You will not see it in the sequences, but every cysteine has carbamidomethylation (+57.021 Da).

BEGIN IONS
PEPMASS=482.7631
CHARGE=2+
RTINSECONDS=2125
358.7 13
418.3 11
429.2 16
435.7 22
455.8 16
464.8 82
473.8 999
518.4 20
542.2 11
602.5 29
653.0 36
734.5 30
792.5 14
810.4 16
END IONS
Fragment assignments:
734.5,y6
810.4,b7
473.8,p-H2O 2+
First choice: ETTDLLHK[Label:13C(6)15N(2)]
Estimated probability: 0.95
Alternatives: none
Modifications: a heavy SILAC label on K8; Precursor mass error: -0.0 ppm; Intensity explained: 80%; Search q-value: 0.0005; From protein: UPF0478 protein SAV1739 (SAV1739, Q99TC5); Protein positions: 54-61; Measured neutral mass: 963.512 Da; Order not fixed by the main ion series: E1-T2, T3-H7

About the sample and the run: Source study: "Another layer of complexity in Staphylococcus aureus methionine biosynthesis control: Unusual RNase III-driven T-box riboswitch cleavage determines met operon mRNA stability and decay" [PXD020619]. Organism of origin: Staphylococcus aureus subsp. aureus str. Newman. The protease here was trypsin. The data were collected using CID fragmentation. Low-resolution MS/MS; allow 0.5 m/z on fragment masses.